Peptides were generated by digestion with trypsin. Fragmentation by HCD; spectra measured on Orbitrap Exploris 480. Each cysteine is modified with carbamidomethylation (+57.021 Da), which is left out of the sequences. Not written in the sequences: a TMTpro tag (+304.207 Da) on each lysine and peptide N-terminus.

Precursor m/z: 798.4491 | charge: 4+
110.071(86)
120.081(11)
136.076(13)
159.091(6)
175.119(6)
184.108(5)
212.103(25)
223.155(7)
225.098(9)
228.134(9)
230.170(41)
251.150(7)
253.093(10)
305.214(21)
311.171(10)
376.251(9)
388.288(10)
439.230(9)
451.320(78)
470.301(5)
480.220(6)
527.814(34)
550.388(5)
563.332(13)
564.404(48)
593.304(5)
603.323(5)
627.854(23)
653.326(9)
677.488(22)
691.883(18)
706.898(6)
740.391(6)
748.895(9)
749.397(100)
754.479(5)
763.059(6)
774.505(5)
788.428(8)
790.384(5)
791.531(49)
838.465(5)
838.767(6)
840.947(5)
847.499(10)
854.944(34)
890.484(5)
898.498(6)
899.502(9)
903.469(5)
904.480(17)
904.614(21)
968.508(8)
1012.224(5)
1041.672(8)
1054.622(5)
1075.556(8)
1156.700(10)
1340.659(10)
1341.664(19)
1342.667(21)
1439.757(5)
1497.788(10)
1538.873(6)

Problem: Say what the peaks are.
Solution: b8 2+ (749.397), immonium H (110.071), y1 (451.320), y4 (791.531), y2 (564.404), b4 2+ (527.814), b10 2+ (854.944), internal PN (212.103), b6 2+ (627.854), y3 (677.488), y5 (904.614), whole tag (305.214), b7 2+ (691.883), b11 2+ (904.480), b5 2+ (563.332), internal PNV (311.171), y12 2+ (847.499), internal DH (253.093), b8 (1497.788), y7 (1156.700), b1 (376.251), internal PNVQ (439.230), internal PNVQVD (653.326), internal DH-CO (225.098), internal VQ (228.134), y6 (1041.672), b14 2+ (1075.556), b12 2+ (968.508), internal HL-CO (223.155), internal HL (251.150), b8-H2O 2+ (740.391), internal QVDH (480.220), b17 3+ (838.767), b15 3+ (763.059), y4-NH3 (774.505), internal PN-CO (184.108), b4 (1054.622), b3 2+ (470.301)

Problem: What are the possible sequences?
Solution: AKMDAEQDPNVQVDHLNLLK (prob. 99%)

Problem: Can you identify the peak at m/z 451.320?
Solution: The peak at m/z 451.320 comes from y1, that is, the last residue (K), charge 1+.

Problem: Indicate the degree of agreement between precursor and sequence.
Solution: +1.1 ppm, based on a calculated m/z of 798.4482.

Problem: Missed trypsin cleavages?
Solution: 1 left uncut: after K2.

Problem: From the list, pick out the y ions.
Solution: y1, y2, y3, y4, y5, y6, y7 and y12.